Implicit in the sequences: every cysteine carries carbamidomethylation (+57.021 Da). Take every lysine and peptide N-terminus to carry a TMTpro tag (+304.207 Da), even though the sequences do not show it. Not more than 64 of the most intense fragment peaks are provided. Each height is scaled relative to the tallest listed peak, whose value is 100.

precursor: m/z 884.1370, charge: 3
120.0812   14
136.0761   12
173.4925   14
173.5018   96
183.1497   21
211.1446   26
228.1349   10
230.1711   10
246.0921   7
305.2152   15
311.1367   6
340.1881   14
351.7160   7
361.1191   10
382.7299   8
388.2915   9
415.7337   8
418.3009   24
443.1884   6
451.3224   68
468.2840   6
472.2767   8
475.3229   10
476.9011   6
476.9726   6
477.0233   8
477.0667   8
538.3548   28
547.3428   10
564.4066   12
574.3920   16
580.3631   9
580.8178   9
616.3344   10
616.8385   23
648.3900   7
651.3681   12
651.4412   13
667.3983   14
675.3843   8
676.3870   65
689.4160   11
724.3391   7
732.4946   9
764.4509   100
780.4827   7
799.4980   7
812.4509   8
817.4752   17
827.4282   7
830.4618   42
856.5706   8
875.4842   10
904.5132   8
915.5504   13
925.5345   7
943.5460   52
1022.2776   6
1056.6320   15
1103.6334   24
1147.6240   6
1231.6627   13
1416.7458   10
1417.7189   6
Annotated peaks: y1 451.3224; y2 580.3631; y3 667.3983; y4 764.4509; y4++ 382.7299; y7 1103.6334; b1 418.3009; b2 547.3428; b3 676.3870; b5 830.4618; b6 943.5460; b7 1056.6320; b10 1416.7458; y5-H2O 875.4842; b5-H2O 812.4509; b6-H2O 925.5345; a3 648.3900; a6 915.5504; internal-PL-CO 183.1497; internal-PL 211.1446; internal-LN 228.1349; internal-NM 246.0921; internal-PLE 340.1881; internal-NMD 361.1191; tag ion 305.2152
Likeliest peptide: LEEPGLLNMDMPLEPSEK
Assignment confidence: 99%
Other candidates: n/a
Theoretical neutral mass: 2649.3891 Da | Precursor error: +0.0 ppm | Share of listed intensity explained: 55% | Cleavages seen: 12 of 17 | Organism: Mus musculus | Precursor neutral mass: 2649.389 Da

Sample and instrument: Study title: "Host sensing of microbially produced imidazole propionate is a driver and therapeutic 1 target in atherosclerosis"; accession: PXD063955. The sample is from Mus musculus. The proteins had been digested by trypsin. Acquisition: HCD on Orbitrap Fusion.